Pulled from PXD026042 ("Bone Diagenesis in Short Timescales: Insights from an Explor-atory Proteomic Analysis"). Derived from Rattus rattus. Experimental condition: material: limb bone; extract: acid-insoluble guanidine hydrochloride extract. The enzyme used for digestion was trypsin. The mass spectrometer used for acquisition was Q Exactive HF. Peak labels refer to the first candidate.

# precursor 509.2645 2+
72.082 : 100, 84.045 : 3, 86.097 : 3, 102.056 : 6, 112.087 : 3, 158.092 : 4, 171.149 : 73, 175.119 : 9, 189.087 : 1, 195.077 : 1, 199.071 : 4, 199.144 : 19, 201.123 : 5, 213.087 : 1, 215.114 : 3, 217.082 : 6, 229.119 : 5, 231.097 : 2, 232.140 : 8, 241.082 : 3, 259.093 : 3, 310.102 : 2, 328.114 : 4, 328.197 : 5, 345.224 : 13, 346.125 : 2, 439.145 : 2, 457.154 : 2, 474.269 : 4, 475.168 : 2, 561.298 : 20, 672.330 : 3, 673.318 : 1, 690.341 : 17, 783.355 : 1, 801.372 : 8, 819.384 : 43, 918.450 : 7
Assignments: 72.082 is V immonium | 84.045 is E-H2O immonium | 86.097 is L/I immonium | 102.056 is E immonium | 112.087 is R-NH3 immonium | 158.092 is y1-NH3 | 171.149 is a2 | 175.119 is y1 | 189.087 is ES-CO internal | 199.071 is ES-H2O internal | 199.144 is b2 | 201.123 is VE-CO internal | 215.114 is y2-NH3 | 217.082 is ES internal | 229.119 is VE internal | 231.097 is EE-CO internal | 232.140 is y2 | 241.082 is EE-H2O internal | 259.093 is EE internal | 328.114 is EES-H2O internal | 328.197 is y3-NH3 | 345.224 is y3 | 346.125 is EES internal | 474.269 is y4 | 475.168 is EESE internal | 561.298 is y5 | 672.330 is y6-H2O | 673.318 is y6-NH3 | 690.341 is y6 | 801.372 is y7-H2O | 819.384 is y7 | 918.450 is y8
Match: VVEESELGR - 99%
Mods: none
Calculated monoisotopic mass: 1016.5138 Da
Intensity explained: 98%
Backbone bonds with an ion: 8 of 8
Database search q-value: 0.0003
Neutral mass: 1016.514 Da